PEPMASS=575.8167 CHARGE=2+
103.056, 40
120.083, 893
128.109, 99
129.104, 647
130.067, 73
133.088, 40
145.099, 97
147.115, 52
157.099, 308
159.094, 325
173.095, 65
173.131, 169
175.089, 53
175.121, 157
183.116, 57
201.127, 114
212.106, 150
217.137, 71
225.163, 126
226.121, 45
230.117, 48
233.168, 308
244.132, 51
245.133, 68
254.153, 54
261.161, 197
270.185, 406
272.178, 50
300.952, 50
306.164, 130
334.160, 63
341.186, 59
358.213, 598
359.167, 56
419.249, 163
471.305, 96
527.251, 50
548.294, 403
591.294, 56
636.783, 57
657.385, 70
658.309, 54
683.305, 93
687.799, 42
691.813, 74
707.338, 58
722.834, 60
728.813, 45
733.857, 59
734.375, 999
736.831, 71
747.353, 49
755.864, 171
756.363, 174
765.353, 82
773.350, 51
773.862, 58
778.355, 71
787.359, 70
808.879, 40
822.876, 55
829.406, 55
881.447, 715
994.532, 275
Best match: GVLFWEIMR (secure, 99%)
Elemental formula: C55H83N13O12S; Calculated monoisotopic mass: 1149.6005 Da; Mass error: +15.9 ppm; Intensity explained: 60%; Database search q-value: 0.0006; Neutral mass: 1149.619 Da
Ion assignments: [(175.121, "y1"), (306.164, "y2"), (419.249, "y3"), (548.294, "y4"), (734.375, "y5"), (881.447, "y6"), (994.532, "y7"), (157.099, "b2"), (270.185, "b3"), (129.104, "a2"), (233.168, "internal LF-CO"), (261.161, "internal LF"), (334.160, "internal FW"), (120.083, "imm F"), (159.094, "imm W")]

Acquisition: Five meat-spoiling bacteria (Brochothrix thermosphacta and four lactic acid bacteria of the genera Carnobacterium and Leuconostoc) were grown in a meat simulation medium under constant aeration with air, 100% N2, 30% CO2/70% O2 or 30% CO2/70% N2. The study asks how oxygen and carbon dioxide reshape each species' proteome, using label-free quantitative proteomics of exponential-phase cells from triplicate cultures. Sample details: material: bacterial cells; medium: meat simulation medium; time: exponential growth phase. Proteins were digested with trypsin. MS instrument: Q Exactive HF-X | fragmentation: HCD.